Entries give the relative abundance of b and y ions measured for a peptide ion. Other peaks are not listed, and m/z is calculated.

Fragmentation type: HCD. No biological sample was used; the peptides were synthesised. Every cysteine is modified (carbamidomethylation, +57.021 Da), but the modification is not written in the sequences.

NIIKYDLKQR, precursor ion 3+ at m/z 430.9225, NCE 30
175.119	90	y1
216.140	90	y3²⁺
228.134	270	b2
272.682	979	y4²⁺
303.178	390	y2
330.195	60	y5²⁺
341.218	100	b3
411.727	230	y6²⁺
431.272	659	y3
475.775	879	y7²⁺
532.317	999	y8²⁺
544.357	190	y4
588.859	120	y9²⁺
659.383	230	y5
747.404	350	b6
822.447	759	y6
950.542	60	y7

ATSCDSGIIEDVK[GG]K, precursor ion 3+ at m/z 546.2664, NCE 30
147.113	100	y1
173.092	190	b2
244.663	10	y3²⁺
366.698	10	y5²⁺
389.251	350	y2
423.240	150	y6²⁺
488.319	220	y3
508.293	20	y8²⁺
535.182	40	b5
603.346	599	y4
609.322	20	y10²⁺
622.214	20	b6
679.235	210	b7
689.338	50	y11²⁺
732.389	999	y5
732.854	70	y12²⁺
783.377	10	y13²⁺
792.319	230	b8
845.473	539	y6
905.403	20	b9
958.557	30	y7
1015.578	70	y8
1102.610	50	y9
1217.637	50	y10

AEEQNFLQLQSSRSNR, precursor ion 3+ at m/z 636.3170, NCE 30
175.119	20	y1
201.087	490	b2
330.130	90	b3
353.683	60	y6²⁺
376.194	30	y3
417.712	100	y7²⁺
474.254	210	y8²⁺
538.284	450	y9²⁺
594.826	799	y10²⁺
668.360	529	y11²⁺
725.381	999	y12²⁺
789.411	669	y13²⁺
853.932	769	y14²⁺
918.453	80	y15²⁺

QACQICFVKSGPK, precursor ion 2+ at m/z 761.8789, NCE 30
147.113	30	y1
200.103	140	b2
244.166	150	y2
301.187	180	y3
360.134	350	b3
388.219	300	y4
488.192	100	b4
516.314	340	y5
582.316	40	y10²⁺
601.276	80	b5
615.382	170	y6
662.331	390	y11²⁺
688.826	30	b12²⁺
697.850	180	y12²⁺
922.482	999	y8
1035.566	450	y9
1163.624	220	y10
1323.655	280	y11

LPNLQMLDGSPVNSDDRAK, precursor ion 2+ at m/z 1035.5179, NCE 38
211.144	230	b2
325.187	999	b3
374.251	410	y3
438.271	220	b4
489.278	490	y4
566.330	140	b5
604.305	30	y5
691.337	150	y6
697.370	140	b6
805.380	150	y7
1001.501	559	y9
1088.533	110	y10
1145.555	869	y11
1260.582	340	y12
1373.666	270	y13
1504.706	200	y14
1632.765	40	y15

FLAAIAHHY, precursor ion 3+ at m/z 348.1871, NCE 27
182.081	190	y1
261.160	170	b2
264.122	60	y4²⁺
319.140	999	y2
320.664	430	y5²⁺
332.197	160	b3
356.182	360	y6²⁺
391.701	320	y7²⁺
403.234	60	b4
448.243	70	y8²⁺
456.199	410	y3
527.236	949	y4
640.320	599	y5
711.357	619	y6
782.394	270	y7

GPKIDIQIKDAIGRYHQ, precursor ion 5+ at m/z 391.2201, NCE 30
147.076	999	y1
155.081	250	b2
256.147	130	b5²⁺
283.176	300	b3
284.135	200	y2
330.664	170	y5²⁺
396.261	350	b4
422.725	320	y7²⁺
480.238	440	y8²⁺
511.287	899	b5
519.611	90	y13³⁺
544.286	579	y9²⁺
557.306	90	y14³⁺
600.828	290	y10²⁺
624.372	200	b6
660.321	609	y5
664.857	130	y11²⁺
721.399	100	y12²⁺
773.405	180	y6
778.913	110	y13²⁺
844.442	220	y7
959.469	340	y8
1087.564	110	y9